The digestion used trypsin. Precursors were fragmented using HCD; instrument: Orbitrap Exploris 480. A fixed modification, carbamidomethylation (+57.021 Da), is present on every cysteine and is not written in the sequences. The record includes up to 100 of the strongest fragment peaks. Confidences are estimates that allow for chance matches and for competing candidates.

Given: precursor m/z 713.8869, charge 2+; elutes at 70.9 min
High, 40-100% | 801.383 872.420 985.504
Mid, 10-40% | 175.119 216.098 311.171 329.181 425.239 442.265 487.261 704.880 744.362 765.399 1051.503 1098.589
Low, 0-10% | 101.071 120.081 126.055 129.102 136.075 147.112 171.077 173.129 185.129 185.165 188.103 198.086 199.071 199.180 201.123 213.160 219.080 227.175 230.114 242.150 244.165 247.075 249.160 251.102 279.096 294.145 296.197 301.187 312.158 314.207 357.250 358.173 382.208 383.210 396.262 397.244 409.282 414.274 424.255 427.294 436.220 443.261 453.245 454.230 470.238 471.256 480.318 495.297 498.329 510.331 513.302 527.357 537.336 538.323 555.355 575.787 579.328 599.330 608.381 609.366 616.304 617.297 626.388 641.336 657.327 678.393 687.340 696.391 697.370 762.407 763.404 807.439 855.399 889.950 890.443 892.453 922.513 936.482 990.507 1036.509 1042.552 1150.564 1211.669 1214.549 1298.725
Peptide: QSLLLAGGAEPTNR [firm, 99%]
Calculated monoisotopic mass: 1425.7576 Da
Precursor mass error: +1.2 ppm
Cleavages seen: 10 of 13
Peak annotations: y1 (175.119), y4 (487.261), y5 (616.304), y6 (687.340), y7 (744.362), y8 (801.383), y9 (872.420), y10 (985.504), y11 (1098.589), y12 (1211.669), b2 (216.098), b3 (329.181), b4 (442.265), b6 (626.388), y4-17 (470.238), y9-17 (855.399), y13-17(2+) (641.336), b2-18 (198.086), b2-17 (199.071), b3-18 (311.171), b3-17 (312.158), b4-18 (424.255), b4-17 (425.239), b5-18 (537.336), b5-17 (538.323), b6-18 (608.381), a1 (101.071), a2 (188.103), a3 (301.187), precursor-18(2+) (704.880), internal SL-28 (173.129), internal LA (185.129), internal LL-28 (199.180), internal SL (201.123), internal LL (227.175), internal LAG (242.150), internal SLL-18 (296.197), internal SLL (314.207), internal SLLL (427.294)